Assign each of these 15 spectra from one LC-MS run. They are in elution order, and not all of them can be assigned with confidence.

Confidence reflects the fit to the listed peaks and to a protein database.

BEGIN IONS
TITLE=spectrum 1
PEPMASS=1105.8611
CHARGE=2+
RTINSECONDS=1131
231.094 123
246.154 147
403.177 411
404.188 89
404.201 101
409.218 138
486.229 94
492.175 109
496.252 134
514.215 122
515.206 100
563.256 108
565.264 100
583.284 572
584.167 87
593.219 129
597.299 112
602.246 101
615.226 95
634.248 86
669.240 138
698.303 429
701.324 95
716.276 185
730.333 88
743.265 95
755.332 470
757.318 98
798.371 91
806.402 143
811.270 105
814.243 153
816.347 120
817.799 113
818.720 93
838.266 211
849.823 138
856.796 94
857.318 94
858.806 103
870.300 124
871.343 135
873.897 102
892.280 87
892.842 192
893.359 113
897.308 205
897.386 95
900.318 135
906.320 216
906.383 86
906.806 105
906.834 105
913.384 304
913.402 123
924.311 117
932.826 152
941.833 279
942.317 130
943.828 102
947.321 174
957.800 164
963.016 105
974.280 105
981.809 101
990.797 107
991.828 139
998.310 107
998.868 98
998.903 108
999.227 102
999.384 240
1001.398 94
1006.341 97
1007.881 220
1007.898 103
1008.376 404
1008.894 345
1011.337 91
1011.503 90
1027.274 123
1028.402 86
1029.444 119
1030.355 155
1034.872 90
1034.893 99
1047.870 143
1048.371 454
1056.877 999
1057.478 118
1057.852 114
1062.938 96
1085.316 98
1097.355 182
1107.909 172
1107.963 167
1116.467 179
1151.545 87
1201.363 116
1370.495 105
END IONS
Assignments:
ion	m/z
y2	246.15
y3	409.22
y4	496.25
y5	583.28
y6	698.30
y7	755.33
y9	913.40
b2	231.09
b4	403.18
b7	814.24
y5-18	565.26
y17-98^2	906.32
y18-98^2	941.83
y18-18^2	981.81
y19-98^2	1006.34
b5-18	514.22
b7-98	716.28
b9-18	998.31
b10-98	1085.32
precursor-98^2	1056.88
precursor-17^2	1097.36
Putative IDs: {"TEATES[+79.9663]DSDS[+79.9663]DGTGDSSYAR": 0.45, "TEATES[+79.9663]DS[+79.9663]DSDGTGDSSYAR": 0.30, "TEATESDS[+79.9663]DS[+79.9663]DGTGDSSYAR": 0.10}

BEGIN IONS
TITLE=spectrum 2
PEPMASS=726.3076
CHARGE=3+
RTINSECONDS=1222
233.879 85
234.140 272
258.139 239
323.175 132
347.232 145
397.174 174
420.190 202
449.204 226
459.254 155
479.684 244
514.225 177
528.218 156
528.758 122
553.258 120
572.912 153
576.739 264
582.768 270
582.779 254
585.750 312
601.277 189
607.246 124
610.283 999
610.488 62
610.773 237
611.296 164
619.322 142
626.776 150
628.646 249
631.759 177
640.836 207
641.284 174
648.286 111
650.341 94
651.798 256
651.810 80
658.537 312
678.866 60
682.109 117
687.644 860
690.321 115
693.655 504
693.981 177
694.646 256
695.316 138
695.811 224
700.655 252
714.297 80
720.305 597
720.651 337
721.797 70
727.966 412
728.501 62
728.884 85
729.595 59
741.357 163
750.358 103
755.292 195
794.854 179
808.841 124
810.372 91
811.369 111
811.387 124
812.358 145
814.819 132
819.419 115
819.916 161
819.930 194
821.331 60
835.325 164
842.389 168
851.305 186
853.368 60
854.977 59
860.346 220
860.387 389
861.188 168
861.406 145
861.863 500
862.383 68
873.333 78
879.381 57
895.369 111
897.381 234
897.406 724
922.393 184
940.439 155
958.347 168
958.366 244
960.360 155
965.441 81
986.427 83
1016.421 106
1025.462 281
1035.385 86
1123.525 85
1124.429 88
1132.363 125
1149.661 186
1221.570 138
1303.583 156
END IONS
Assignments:
ion	m/z
y3	347.23
y6	650.34
y7	810.37
y8	897.41
y8^2	449.20
y9	1025.46
y11^2	610.28
b5	553.26
b6	690.32
b8	958.37
b8^2	479.68
b9^2	528.22
b10^2	576.74
b14^2	814.82
y7-17^2	397.17
y8-18	879.38
y11-18^2	601.28
y12-17	1303.58
y12-18^2	651.80
y13-98^2	695.32
b8-98	860.39
b11-18^2	631.76
b13-18^2	755.29
precursor-98^3	693.66
precursor-18^3	720.31
precursor-17^3	720.65
y13-98^2 isotope	695.81
Putative IDs: {"[-17.0265]-QSEKPHS[+79.9663]TPPQSC[+57.0215]TSDLSK": 0.55, "[-17.0265]-QSEKPHST[+79.9663]PPQSC[+57.0215]TSDLSK": 0.40}

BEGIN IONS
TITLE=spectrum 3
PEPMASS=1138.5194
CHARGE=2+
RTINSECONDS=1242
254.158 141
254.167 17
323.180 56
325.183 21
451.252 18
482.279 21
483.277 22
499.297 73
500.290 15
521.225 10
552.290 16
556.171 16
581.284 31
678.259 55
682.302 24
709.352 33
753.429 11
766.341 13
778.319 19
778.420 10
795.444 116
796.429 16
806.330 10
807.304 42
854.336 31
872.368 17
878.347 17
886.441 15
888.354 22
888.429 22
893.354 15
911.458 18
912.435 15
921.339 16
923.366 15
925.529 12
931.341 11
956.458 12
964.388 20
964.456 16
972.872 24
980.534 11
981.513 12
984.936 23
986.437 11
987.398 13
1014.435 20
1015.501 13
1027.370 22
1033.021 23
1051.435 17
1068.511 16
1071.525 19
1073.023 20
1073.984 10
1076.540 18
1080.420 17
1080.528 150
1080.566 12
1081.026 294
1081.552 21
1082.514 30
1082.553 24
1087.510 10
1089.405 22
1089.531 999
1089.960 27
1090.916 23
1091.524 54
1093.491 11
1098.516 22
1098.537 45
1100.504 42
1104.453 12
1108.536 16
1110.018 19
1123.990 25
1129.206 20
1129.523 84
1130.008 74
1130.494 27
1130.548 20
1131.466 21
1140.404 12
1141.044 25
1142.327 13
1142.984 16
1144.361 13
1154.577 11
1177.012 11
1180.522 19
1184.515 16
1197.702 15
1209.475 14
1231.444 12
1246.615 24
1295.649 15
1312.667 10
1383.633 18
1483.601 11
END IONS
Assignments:
ion	m/z
y4	499.30
y7	795.44
y9	980.53
y11	1154.58
y13	1312.67
b2	254.16
b5	678.26
b6	806.33
b7	893.35
b8	964.39
b9	1051.44
b11	1209.48
y4-17	482.28
y7-17	778.42
y13-17	1295.65
b3-98	323.18
b10-18	1104.45
b14-98	1383.63
a6	778.32
precursor-98^2	1089.53
precursor-18^2	1129.52
precursor-17^2	1130.01
Putative IDs: {"RPS[+79.9663]QEQSASASSGQPQAPLNR": 0.98}

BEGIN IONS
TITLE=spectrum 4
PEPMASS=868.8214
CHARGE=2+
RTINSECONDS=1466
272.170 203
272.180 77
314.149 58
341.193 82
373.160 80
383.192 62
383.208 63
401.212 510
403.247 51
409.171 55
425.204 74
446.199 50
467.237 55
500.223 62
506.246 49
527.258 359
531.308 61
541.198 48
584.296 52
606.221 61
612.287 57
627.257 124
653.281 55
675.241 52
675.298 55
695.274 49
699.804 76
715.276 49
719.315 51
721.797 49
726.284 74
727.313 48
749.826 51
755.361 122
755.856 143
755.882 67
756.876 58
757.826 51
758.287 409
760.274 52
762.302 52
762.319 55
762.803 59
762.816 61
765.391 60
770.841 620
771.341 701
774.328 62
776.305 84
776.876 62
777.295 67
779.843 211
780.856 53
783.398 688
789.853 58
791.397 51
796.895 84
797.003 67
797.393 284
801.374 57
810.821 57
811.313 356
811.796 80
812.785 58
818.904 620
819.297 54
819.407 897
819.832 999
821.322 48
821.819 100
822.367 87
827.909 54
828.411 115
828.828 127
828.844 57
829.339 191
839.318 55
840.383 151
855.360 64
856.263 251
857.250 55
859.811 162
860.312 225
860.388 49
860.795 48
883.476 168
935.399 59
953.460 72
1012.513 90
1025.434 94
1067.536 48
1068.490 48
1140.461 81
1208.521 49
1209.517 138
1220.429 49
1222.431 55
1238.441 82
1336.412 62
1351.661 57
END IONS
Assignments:
ion	m/z
y3	401.21
y7	783.40
y13^2	811.31
b4	446.20
b5	606.22
b11	1336.41
y3-18	383.21
y5-17	612.29
y7-18	765.39
y7-18^2	383.19
y11-98^2	675.30
y11-18^2	715.28
y13-98^2	762.32
b6-98	675.24
b7-98	856.26
b11-98	1238.44
precursor-98^2	819.83
precursor-18^2	859.81
precursor-17^2	860.31
y13-98^2 isotope	762.82
Putative IDs: {"DSSRC[+57.0215]S[+79.9663]T[+79.9663]PGLDPER": 0.90}

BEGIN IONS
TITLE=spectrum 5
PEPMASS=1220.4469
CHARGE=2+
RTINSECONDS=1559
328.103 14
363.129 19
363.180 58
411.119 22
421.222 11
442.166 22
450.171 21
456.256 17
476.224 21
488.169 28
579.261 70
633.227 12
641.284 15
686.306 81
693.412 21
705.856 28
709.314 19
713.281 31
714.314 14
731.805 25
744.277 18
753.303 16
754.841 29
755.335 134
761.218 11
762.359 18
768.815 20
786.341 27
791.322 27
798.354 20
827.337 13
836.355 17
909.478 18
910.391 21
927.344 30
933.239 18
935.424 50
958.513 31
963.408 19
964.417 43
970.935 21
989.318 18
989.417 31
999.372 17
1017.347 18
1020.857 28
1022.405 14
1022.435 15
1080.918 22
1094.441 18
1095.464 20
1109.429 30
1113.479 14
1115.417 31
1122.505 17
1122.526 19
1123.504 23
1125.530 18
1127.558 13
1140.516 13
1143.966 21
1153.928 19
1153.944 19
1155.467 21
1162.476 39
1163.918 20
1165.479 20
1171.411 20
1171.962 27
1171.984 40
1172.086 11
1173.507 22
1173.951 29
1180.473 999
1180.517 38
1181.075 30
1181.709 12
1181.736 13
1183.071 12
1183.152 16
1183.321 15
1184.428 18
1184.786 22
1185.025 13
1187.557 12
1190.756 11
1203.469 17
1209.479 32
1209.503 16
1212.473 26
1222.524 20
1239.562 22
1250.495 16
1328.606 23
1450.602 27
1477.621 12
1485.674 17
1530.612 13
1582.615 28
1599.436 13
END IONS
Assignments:
ion	m/z
y19^2	1163.92
b4	456.26
b6	686.31
b8	963.41
b9	1094.44
b10	1209.48
b13^2	791.32
a8	935.42
Putative IDs: {"LRGEDDYNMDENEAES[+79.9663]ETDK": 0.80, "LRGEDDY[+79.9663]NMDENEAESETDK": 0.05}

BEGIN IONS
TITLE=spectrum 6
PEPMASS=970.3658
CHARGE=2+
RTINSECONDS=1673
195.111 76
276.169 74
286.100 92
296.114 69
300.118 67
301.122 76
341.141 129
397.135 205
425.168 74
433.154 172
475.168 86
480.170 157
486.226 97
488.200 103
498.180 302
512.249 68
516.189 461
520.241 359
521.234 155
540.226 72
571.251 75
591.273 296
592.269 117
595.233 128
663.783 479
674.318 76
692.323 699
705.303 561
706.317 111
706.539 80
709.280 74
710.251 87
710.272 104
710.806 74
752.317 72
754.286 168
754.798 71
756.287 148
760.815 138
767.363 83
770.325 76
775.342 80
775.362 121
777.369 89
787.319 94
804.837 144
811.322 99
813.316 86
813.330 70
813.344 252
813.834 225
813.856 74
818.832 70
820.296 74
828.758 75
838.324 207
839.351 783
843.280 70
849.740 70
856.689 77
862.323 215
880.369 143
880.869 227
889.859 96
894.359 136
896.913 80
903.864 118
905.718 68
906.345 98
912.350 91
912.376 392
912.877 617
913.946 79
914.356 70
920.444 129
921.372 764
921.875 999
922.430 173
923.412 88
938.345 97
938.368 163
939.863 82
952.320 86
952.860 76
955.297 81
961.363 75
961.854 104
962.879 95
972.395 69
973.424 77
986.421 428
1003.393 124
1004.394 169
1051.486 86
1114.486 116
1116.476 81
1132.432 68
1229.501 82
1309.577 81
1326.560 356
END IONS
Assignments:
ion	m/z
y2	276.17
y4	520.24
y5	591.27
y6	692.32
y7	839.35
y8	986.42
y9	1114.49
y10	1229.50
y11	1326.56
y11^2	663.78
y12^2	754.29
y14^2	862.32
b4	433.15
y6-18	674.32
y8-64	922.43
y12-98^2	705.30
y14-98^2	813.34
b3-18	286.10
b5-98	516.19
b9-98	1003.39
precursor-98^2	921.37
precursor-64^2	938.37
precursor-18^2	961.36
precursor-17^2	961.85
precursor-98^2 isotope	921.88
Putative IDs: {"ESSET[+79.9663]PDQFM[+15.9949]TADETR": 0.99}

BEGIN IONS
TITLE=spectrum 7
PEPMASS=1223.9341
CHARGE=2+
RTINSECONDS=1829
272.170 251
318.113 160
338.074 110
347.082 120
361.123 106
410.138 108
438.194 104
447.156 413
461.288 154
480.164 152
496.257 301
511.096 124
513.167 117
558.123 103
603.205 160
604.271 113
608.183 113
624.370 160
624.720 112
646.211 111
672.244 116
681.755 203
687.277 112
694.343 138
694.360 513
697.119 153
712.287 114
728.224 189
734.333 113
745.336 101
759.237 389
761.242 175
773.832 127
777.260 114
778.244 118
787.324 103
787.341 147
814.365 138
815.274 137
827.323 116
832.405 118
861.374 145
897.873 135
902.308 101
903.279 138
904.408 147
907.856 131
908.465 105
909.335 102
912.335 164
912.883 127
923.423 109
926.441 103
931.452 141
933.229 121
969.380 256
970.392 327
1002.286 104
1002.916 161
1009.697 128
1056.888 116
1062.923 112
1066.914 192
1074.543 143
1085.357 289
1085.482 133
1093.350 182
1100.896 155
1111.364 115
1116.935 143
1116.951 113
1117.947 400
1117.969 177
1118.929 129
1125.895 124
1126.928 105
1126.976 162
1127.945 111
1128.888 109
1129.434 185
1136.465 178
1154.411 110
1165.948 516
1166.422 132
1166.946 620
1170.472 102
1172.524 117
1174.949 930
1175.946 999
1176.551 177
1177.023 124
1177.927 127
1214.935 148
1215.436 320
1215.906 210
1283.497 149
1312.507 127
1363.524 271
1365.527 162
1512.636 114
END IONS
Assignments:
ion	m/z
y2	272.17
y4	496.26
y6	694.36
y7	861.37
y11^2	681.76
y18^2	1100.90
y19^2	1166.42
b3	318.11
b4	447.16
b9	1085.36
y8-98	923.42
y10-17^2	624.72
y15-17^2	912.34
y17-17^2	1056.89
b7-98	777.26
precursor-98^2	1174.95
precursor-18^2	1214.94
precursor-17^2	1215.44
int EC[+57.0215]S[+79.9663]T	558.12
Putative IDs: {"DMAEC[+57.0215]S[+79.9663]TPLPEDC[+57.0215]S[+79.9663]PTHSPR": 0.60, "DMAEC[+57.0215]ST[+79.9663]PLPEDC[+57.0215]S[+79.9663]PTHSPR": 0.40}

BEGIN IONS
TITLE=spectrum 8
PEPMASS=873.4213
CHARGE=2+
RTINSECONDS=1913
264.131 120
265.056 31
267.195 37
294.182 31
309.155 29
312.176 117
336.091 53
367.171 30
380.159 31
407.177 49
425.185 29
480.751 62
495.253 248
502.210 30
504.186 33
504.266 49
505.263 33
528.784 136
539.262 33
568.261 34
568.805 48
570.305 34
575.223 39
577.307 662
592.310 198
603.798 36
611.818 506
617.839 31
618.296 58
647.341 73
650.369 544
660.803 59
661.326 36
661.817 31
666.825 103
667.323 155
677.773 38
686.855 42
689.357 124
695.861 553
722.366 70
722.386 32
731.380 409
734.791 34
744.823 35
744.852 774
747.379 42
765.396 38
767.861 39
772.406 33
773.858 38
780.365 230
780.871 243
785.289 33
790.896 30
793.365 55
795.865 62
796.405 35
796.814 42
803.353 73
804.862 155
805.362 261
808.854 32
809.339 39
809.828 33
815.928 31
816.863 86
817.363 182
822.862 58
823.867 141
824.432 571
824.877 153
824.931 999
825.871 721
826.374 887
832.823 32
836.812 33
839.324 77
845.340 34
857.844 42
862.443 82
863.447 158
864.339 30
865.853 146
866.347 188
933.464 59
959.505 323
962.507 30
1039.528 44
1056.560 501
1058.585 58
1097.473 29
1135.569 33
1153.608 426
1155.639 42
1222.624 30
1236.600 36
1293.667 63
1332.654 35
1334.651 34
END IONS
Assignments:
ion	m/z
y2	312.18
y6	650.37
y7	765.40
y8	862.44
y9	959.51
y10	1056.56
y10^2	528.78
y11	1153.61
y11^2	577.31
y12^2	660.80
y14^2	744.85
y15^2	780.37
y7-18	747.38
y10-17	1039.53
y11-17^2	568.81
y12-98	1222.62
y12-98^2	611.82
y13-98	1293.67
y13-98^2	647.34
y14-98^2	695.86
y15-98^2	731.38
b6-98	495.25
b6-18	575.22
b7-98	592.31
b8-98	689.36
precursor-98^2	824.43
int S[+79.9663]P	265.06
int PAS[+79.9663]	336.09
y15^2 isotope	780.87
precursor-98^2 isotope	824.93
Putative IDs: {"SVAPAS[+79.9663]PPPPDGPLAHR": 0.99}

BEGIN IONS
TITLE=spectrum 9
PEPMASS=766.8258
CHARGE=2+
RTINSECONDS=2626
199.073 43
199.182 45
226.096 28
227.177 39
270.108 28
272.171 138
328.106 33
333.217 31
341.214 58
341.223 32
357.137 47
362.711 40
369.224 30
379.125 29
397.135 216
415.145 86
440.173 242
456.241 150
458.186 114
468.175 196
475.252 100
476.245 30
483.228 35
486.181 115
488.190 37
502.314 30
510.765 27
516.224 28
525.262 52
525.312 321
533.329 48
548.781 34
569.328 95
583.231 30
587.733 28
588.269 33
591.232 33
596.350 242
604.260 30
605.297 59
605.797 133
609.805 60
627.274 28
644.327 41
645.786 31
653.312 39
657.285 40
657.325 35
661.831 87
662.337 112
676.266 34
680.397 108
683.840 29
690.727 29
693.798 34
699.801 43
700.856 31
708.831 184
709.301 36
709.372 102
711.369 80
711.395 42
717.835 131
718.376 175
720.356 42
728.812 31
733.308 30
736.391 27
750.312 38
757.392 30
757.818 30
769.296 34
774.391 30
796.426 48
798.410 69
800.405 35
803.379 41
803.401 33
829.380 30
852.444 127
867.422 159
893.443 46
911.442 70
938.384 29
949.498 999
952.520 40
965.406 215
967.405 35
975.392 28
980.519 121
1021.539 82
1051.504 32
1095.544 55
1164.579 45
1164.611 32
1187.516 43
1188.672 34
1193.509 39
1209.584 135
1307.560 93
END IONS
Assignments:
ion	m/z
y3	333.22
y5	533.33
y6	680.40
y8	852.44
y9	949.50
y9^2	475.25
y12-98^2	609.81
y13-17^2	693.80
b2-18	199.07
b4-98	415.15
b5-98	486.18
b6-98	583.23
precursor-98^2	717.84
precursor-18^2	757.82
int PGD	270.11
Putative IDs: {"ESES[+79.9663]APGDFSLSVK": 0.95}

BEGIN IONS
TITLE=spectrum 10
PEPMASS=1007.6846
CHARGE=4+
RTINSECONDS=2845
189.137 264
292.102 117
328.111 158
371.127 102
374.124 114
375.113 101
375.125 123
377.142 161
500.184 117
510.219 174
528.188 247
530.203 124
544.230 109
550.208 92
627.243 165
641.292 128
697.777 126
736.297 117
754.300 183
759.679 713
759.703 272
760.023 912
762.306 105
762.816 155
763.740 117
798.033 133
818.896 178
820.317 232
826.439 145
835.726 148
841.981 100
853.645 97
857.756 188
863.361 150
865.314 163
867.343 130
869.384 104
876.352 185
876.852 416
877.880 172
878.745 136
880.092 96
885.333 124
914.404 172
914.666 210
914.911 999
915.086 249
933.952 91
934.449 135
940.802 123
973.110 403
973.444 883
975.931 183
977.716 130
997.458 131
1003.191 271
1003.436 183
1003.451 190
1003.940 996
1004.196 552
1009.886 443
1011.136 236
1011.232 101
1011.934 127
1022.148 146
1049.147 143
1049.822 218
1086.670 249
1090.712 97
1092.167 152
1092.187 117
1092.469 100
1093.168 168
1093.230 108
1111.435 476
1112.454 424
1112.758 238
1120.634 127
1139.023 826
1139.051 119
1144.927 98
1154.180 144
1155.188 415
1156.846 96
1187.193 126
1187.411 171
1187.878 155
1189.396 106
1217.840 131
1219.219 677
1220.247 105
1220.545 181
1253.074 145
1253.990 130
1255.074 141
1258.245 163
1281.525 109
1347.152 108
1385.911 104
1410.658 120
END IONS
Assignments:
ion	m/z
y14^2	818.90
y17^2	997.46
y20^2	1139.02
y20^3	759.68
y22^2	1253.07
y22^3	835.73
y23^3	878.75
y25^2	1410.66
y26^3	973.11
y28^3	1049.15
y29^3	1092.17
y31^3	1154.18
b3	374.12
b7	754.30
b10	1111.44
y15-98^2	826.44
b5-18	550.21
b8-18	865.31
precursor-18^4	1003.19
precursor-17^4	1003.44
int PPGEE	510.22
y26^3 isotope	973.44
Putative IDs: {"EEDPPGEEDLPGEEDLPGEEDLPEVKPKSEEEGS[+79.9663]LK": 0.45, "EEDPPGEEDLPGEEDLPGEEDLPEVKPKS[+79.9663]EEEGSLK": 0.45}

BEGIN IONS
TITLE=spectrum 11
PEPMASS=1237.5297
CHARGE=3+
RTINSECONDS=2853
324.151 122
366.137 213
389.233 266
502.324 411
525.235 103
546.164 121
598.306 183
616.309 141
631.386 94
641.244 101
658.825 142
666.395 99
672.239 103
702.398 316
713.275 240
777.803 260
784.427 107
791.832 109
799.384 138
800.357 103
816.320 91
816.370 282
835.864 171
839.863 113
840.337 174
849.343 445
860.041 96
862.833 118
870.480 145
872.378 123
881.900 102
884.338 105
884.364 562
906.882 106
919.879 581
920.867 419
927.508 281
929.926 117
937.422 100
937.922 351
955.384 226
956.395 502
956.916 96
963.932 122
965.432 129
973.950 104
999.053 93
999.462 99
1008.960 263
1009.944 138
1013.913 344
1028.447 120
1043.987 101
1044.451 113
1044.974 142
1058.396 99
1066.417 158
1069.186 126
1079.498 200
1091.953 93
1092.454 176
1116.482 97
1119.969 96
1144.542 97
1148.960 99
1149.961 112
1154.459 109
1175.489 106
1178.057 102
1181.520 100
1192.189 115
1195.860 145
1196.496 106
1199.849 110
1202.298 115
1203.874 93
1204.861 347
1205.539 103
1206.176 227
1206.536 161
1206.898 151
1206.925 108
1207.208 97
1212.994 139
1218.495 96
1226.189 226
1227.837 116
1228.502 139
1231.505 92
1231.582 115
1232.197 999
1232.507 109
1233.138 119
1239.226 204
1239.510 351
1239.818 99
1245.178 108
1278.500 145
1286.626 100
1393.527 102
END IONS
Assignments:
ion	m/z
y3	389.23
y4	502.32
y6	702.40
y8	870.48
y9	927.51
y12	1286.63
b9	1066.42
b12^2	713.28
b13^2	777.80
b16^2	884.36
b17^2	919.88
b18^2	955.38
b22^2	1119.97
b24^2	1212.99
y17-17^2	835.86
y20-17^2	963.93
y21-17^2	999.46
b5-98	598.31
b15-17^2	840.34
b25-98^2	1228.50
precursor-98^3	1204.86
precursor-18^3	1231.51
Putative IDs: {"RPQFS[+79.9663]PTGDC[+57.0215]QAEAAAAANGTGGEEDDGPAAELLEK": 0.60, "RPQFSPT[+79.9663]GDC[+57.0215]QAEAAAAANGTGGEEDDGPAAELLEK": 0.25}

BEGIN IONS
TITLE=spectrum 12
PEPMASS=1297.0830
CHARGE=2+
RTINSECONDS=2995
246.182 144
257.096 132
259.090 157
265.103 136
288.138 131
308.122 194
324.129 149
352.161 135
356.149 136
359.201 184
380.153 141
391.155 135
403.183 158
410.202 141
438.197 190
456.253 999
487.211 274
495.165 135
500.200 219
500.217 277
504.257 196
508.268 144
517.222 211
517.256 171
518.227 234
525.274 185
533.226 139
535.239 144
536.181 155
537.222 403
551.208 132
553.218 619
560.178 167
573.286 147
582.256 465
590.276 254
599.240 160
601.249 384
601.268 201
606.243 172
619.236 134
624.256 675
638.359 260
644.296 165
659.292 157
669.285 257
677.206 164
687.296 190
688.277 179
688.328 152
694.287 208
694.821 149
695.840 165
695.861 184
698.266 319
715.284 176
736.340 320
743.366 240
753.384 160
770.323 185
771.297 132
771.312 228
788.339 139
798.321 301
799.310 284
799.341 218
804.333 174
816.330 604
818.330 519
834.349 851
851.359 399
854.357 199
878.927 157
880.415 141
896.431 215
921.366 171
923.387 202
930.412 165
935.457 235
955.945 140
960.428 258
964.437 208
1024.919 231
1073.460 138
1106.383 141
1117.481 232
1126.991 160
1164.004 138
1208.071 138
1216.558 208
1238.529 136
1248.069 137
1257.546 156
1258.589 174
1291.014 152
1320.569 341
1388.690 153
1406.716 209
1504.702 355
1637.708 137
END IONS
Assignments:
ion	m/z
y3	359.20
y4	456.25
y6	736.34
y7	851.36
y8	964.44
y13	1504.70
y16^2	880.42
b5	517.22
b8	834.35
y5-98	525.27
y6-98	638.36
y7-98	753.38
y13-98	1406.72
b5-17	500.20
b6-17	601.25
b7-18	687.30
b7-17	688.28
b8-18	816.33
precursor-98^2	1248.07
Putative IDs: {"EATNTTSEPSAPSQDLLDLS[+79.9663]PSPR": 0.90}

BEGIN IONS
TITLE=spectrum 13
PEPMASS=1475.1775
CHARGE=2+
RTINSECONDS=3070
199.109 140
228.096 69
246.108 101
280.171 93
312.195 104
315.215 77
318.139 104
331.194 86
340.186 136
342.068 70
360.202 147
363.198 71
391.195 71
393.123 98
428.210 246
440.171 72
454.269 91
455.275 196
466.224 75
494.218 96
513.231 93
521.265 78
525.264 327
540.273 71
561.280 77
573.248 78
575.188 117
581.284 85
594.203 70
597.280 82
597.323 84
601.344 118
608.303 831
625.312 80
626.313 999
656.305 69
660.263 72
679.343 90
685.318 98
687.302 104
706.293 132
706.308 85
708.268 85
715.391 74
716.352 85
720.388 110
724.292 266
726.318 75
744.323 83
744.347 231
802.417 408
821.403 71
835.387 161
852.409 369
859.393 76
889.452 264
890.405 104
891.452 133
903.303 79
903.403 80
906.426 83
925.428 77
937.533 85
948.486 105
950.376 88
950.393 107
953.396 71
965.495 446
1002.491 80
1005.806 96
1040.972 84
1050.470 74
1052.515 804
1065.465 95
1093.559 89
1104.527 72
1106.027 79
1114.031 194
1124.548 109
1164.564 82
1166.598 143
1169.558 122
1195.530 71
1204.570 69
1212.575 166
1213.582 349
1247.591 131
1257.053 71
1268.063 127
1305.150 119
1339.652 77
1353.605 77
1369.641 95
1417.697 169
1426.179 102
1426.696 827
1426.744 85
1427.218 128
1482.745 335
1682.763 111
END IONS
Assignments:
ion	m/z
y4	454.27
y5	601.34
y6	715.39
y7	802.42
y8	889.45
y9	1052.52
y13	1482.75
y22^2	1212.58
b3	246.11
b7	724.29
b9	950.39
y20-18^2	1104.53
b3-18	228.10
b5-98	428.21
b6-98	525.26
b7-98	626.31
b7-18	706.29
b9-98	852.41
b10-98	965.50
b14-98	1369.64
b24-98^2	1268.06
precursor-98^2	1426.18
int PEI	340.19
Putative IDs: {"SSAIS[+79.9663]PTPEISSETPGYIYSSNFHAVK": 0.60, "S[+79.9663]SAISPTPEISSETPGYIYSSNFHAVK": 0.25, "SSAISPT[+79.9663]PEISSETPGYIYSSNFHAVK": 0.10}

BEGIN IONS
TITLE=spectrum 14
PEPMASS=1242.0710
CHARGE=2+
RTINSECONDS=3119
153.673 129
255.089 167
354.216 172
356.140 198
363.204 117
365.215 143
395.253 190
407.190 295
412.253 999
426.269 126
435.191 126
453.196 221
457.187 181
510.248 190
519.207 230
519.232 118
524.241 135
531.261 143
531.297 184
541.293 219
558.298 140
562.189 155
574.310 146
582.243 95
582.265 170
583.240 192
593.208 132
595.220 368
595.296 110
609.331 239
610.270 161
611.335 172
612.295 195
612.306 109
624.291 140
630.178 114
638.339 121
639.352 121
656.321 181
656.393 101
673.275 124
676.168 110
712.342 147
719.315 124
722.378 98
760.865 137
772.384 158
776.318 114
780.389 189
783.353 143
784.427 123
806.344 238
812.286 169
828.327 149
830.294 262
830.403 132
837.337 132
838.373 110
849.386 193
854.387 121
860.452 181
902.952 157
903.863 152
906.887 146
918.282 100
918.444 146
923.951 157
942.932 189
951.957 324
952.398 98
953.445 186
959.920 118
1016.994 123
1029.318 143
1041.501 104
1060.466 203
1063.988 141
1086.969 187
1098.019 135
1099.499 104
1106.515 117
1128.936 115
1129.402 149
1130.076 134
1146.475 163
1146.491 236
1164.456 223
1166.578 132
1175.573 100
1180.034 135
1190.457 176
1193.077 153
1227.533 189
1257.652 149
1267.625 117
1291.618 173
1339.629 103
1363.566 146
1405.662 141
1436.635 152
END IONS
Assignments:
ion	m/z
y4	412.25
y5	541.29
y6	638.34
y8	918.44
b4	453.20
b5	582.24
b8	849.39
y18-17^2	942.93
b4-18	435.19
precursor-98^2	1193.08
Putative IDs: {"EPPEEPGLSQEGAMLLS[+79.9663]PEPPAK": 0.85}

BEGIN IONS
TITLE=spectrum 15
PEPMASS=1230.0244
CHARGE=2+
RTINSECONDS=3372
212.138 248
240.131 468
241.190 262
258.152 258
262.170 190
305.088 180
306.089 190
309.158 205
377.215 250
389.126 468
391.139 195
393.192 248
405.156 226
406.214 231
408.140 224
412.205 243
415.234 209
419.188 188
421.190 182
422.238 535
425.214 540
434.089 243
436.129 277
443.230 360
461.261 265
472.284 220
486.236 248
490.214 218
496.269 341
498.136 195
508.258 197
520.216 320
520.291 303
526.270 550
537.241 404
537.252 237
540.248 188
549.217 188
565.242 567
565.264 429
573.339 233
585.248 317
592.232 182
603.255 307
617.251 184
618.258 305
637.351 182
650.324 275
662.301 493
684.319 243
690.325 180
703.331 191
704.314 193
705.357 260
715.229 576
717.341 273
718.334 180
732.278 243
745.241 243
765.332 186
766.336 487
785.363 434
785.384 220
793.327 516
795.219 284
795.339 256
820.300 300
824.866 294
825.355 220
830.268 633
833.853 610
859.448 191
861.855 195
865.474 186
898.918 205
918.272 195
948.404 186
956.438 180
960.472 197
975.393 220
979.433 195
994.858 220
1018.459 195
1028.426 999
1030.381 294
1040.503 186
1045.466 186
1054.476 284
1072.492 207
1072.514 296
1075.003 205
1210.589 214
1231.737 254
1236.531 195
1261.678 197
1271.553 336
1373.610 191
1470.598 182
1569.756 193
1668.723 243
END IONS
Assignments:
ion	m/z
y3	419.19
y5	715.23
y6	830.27
y8	1030.38
y12	1470.60
y14^2	833.85
b5	565.24
b6	662.30
b7	793.33
y5-98	617.25
y6-98	732.28
y9-98	1045.47
y11-98	1271.55
y14-18^2	824.87
y14-17^2	825.36
y16-98^2	898.92
b3-18	240.13
b10-18	1072.49
a5	537.25
int FC[+57.0215]P	405.16
int LFC[+57.0215]	421.19
int PMPVT	526.27
int PVTPEI	637.35
Putative IDs: {"GSLFC[+57.0215]PMPVTPEILSDS[+79.9663]EEDR": 0.98}

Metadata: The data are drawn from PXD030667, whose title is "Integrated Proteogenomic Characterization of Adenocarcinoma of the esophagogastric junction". Sample species: Homo sapiens. Proteogenomic study of adenocarcinoma of the esophagogastric junction (AEG), profiling the proteome and phosphoproteome of tumor tissues and paired normal adjacent tissues from 103 untreated patients. Tumor versus normal differences and proteomic subtypes of tumors were examined. Proteins were digested with trypsin. For these measurements the instrument was autoflex.